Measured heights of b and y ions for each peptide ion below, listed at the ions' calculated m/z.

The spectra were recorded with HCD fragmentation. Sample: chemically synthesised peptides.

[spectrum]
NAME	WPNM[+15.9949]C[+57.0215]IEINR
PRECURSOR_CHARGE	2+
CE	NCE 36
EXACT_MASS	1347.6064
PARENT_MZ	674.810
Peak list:
> 175.119 (354) y1
> 284.139 (163) b2
> 289.162 (325) y2
> 398.182 (70) b3
> 402.246 (445) y3
> 476.223 (20) y7++
> 531.289 (999) y4
> 533.244 (51) y8++
> 545.218 (15) b4
> 581.771 (357) y9++
> 644.373 (578) y5
> 804.403 (860) y6
> 951.439 (236) y7
> 1065.482 (256) y8
> 1162.534 (170) y9

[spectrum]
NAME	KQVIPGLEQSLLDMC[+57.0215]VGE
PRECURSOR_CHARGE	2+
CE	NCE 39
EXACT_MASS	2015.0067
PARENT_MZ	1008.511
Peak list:
> 148.060 (112) y1
> 205.082 (190) y2
> 257.161 (173) b2
> 304.150 (72) y3
> 356.229 (367) b3
> 464.181 (64) y4
> 469.313 (999) b4
> 540.806 (110) b10++
> 597.348 (32) b11++
> 623.388 (97) b6
> 736.472 (208) b7
> 865.514 (123) b8
> 993.573 (57) b9
> 1080.605 (87) b10
> 1193.689 (71) b11
> 1306.773 (21) b12

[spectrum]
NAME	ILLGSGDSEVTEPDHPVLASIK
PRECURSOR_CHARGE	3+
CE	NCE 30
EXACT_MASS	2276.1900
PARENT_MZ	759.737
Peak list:
> 147.113 (74) y1
> 227.175 (999) b2
> 260.197 (44) y2
> 340.259 (63) b3
> 347.229 (92) y3
> 364.239 (12) y7++
> 397.281 (36) b4
> 418.266 (70) y4
> 432.769 (31) y8++
> 484.313 (13) b5
> 531.350 (59) y5
> 538.809 (176) y10++
> 603.330 (20) y11++
> 630.419 (16) y6
> 653.854 (98) y12++
> 703.388 (121) y13++
> 727.471 (237) y7
> 767.909 (71) y14++
> 811.425 (170) y15++
> 864.530 (90) y8
> 868.939 (73) y16++
> 872.436 (14) b9
> 897.449 (196) y17++
> 940.965 (172) y18++
> 969.476 (707) y19++
> 979.557 (27) y9
> 1026.018 (539) y20++
> 1076.610 (561) y10
> 1082.560 (44) y21++
> 1205.652 (120) y11
> 1306.700 (249) y12
> 1405.769 (82) y13
> 1534.811 (20) y14
> 1621.843 (19) y15

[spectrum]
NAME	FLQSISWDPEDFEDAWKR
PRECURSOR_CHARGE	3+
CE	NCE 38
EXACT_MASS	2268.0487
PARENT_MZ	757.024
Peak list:
> 175.119 (340) y1
> 261.160 (235) b2
> 280.669 (23) y4++
> 303.214 (104) y2
> 338.182 (15) y5++
> 389.218 (105) b3
> 476.238 (90) y7++
> 476.250 (90) b4
> 489.293 (114) y3
> 533.751 (35) y8++
> 560.330 (571) y4
> 598.273 (35) y9++
> 646.799 (621) y10++
> 675.357 (311) y5
> 676.366 (93) b6
> 704.312 (63) y11++
> 804.400 (236) y6
> 840.868 (25) y13++
> 951.468 (430) y7
> 1066.495 (447) y8
> 1195.538 (194) y9
> 1292.591 (999) y10
> 1407.618 (150) y11
> 1593.697 (29) y12
> 1594.706 (23) b13
> 1680.729 (49) y13

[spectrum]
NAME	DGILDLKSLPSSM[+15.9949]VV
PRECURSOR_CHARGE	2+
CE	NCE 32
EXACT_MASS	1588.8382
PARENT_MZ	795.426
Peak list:
> 118.086 (20) y1
> 173.056 (49) b2
> 217.155 (319) y2
> 286.140 (999) b3
> 364.190 (118) y3
> 399.224 (206) b4
> 451.222 (60) y4
> 514.251 (378) b5
> 526.803 (48) b10++
> 596.318 (69) y11++
> 627.335 (262) b6
> 635.307 (876) y6
> 748.391 (87) y7
> 755.430 (81) b7
> 842.462 (280) b8
> 955.546 (572) b9
> 963.518 (126) y9
> 1052.599 (34) b10
> 1076.602 (128) y10
> 1139.631 (88) b11
> 1191.629 (160) y11
> 1226.663 (106) b12
> 1304.713 (98) y12
> 1373.698 (65) b13